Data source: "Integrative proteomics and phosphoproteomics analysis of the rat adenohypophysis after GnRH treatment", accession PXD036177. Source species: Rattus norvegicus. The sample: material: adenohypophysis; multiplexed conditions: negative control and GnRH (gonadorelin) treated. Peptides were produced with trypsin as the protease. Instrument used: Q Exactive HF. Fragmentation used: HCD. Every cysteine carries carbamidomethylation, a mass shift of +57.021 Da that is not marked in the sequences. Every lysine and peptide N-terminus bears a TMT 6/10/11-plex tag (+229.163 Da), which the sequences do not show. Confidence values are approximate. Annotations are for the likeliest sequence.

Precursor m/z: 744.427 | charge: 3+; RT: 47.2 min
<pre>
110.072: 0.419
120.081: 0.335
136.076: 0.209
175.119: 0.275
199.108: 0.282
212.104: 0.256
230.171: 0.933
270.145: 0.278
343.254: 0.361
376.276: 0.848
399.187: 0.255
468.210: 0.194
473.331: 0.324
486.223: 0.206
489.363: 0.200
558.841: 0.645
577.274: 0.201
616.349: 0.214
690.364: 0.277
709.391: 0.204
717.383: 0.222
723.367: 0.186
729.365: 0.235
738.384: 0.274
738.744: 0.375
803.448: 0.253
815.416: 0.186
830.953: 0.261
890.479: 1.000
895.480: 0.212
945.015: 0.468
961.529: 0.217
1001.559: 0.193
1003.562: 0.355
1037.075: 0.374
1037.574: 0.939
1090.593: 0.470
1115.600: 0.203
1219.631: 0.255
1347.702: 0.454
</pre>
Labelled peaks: no ion series assigned
Ranked matches: unassigned
Observed mass: 2230.259 Da